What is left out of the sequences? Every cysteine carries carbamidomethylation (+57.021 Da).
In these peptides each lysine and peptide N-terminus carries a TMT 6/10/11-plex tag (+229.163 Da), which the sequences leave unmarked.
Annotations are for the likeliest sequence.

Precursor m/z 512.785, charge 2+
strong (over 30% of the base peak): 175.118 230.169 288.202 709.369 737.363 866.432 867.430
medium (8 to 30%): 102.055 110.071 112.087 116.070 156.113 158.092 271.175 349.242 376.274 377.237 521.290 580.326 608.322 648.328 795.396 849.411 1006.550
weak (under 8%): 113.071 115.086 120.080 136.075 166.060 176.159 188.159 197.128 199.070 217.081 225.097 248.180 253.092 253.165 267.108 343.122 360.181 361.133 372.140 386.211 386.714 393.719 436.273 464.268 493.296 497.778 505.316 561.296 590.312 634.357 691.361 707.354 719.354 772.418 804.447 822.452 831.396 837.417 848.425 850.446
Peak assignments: y1 +R = 175.12, y2 +I = 288.20, y5 +GSE = 561.30, y6 +S = 648.33, b1 +F = 377.24, b2 +S = 464.27, b3 +G = 521.29, b4 +S = 608.32, b5 +E = 737.36, b6 +I = 850.45, y1-NH3 = 158.09, y2-NH3 = 271.18, b4-H2O = 590.31, b5-H2O = 719.35, a1 = 349.24, a2 = 436.27, a3 = 493.30, a4 = 580.33, a5 = 709.37, a6 = 822.45, internal-SE-H2O = 199.07, internal-SE = 217.08, internal-SGSE = 361.13, Imm-E = 102.06, Imm-R-NH3 = 112.09, Imm-F = 120.08, intact tag = 230.17
Plausible peptides:
#1 FSGSEIR: 0.99
Modifications: only the fixed ones | Molecular formula: C42[13C]4H74N11[15N]O14 | Calculated mass: 1023.5552 Da | From protein: Mitochondrial-processing peptidase subunit beta (NEMVEDRAFT_v1g168160, A7S9Y6) | Residues: 275-281 | Protein's organism: Nematostella vectensis | Neutral mass: 1023.555 Da | Order not fixed by the main ion series: none

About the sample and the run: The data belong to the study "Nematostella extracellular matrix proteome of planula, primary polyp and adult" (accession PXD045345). This one is from Nematostella vectensis. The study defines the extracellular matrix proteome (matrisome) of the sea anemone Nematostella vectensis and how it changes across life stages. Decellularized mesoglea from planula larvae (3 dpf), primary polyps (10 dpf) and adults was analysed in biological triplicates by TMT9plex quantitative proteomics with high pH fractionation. The sample: material: decellularized mesoglea (extracellular matrix). Digestion enzyme: trypsin. Which instrument? Q Exactive.